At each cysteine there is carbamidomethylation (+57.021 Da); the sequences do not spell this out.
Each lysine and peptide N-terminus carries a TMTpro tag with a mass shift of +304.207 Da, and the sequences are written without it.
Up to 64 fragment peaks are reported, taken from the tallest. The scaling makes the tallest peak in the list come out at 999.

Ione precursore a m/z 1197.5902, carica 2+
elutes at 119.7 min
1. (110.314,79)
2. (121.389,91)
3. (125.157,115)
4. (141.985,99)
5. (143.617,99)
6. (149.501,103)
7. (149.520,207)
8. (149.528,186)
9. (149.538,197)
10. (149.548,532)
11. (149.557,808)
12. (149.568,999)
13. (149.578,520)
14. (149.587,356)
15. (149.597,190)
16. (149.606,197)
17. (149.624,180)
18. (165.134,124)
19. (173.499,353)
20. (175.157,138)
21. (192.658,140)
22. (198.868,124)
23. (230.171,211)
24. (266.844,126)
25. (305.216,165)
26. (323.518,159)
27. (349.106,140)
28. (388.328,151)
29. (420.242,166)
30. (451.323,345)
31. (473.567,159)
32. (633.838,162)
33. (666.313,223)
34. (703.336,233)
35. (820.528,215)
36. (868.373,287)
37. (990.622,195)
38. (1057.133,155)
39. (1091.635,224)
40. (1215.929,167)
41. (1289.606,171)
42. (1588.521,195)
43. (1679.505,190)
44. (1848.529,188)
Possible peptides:
  DMDSDYSGQGVDQLQK (fairly confident)
Bonds covered: 6 of 15 | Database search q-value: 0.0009 | Taxon: Mus musculus | Neutral mass: 2393.166 Da
What each peak is:
451.323: y1+
820.528: y4+
1091.635: y7+
420.242: b1+
666.313: b3+
868.373: b5+
305.216: cleaved tag

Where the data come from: This sample is of Mus musculus origin. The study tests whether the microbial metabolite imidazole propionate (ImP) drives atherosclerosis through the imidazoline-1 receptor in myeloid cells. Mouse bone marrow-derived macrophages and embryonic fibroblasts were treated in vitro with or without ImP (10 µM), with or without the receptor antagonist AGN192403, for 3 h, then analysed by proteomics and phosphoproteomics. Digestion protease: trypsin. Acquisition: HCD on Orbitrap Fusion.